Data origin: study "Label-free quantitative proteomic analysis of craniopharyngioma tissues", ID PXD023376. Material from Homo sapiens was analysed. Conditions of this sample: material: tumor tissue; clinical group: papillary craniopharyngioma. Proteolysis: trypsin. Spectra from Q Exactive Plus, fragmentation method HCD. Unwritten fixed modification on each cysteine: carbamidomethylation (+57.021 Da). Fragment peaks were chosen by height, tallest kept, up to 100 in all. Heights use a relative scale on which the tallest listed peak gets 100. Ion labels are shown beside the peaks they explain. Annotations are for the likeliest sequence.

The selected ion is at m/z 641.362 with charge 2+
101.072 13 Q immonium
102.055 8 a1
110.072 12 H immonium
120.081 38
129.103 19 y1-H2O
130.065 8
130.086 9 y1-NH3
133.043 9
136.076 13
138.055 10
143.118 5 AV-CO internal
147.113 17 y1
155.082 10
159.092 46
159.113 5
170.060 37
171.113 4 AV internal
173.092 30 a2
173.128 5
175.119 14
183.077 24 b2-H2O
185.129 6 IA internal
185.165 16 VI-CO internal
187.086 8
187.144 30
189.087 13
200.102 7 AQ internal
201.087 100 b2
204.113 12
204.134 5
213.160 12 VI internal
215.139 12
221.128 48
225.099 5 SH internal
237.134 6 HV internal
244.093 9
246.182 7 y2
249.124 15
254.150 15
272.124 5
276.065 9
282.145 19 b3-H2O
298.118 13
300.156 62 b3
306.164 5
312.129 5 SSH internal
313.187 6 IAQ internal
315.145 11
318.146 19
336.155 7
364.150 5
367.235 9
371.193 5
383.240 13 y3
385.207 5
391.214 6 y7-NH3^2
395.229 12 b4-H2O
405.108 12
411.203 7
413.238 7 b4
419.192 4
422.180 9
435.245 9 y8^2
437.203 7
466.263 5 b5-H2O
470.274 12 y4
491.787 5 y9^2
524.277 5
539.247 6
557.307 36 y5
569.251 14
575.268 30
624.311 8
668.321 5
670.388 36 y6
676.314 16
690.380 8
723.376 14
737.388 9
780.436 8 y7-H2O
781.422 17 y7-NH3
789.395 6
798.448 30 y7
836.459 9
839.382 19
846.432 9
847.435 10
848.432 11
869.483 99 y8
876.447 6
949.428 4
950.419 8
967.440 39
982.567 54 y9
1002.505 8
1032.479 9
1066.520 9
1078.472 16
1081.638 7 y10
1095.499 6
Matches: {"EAVIAQISSHVK": "99%"}
Chemical formula: C56H96N16O18
Theoretical neutral mass: 1280.7089 Da
Intensity explained: 49%
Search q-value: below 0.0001
Protein match: Disintegrin and metalloproteinase domain-containing protein 10 (ADAM10, O14672)
Taxon: Homo sapiens
Observed mass: 1280.709 Da
Residues the ladder does not order: E1-A2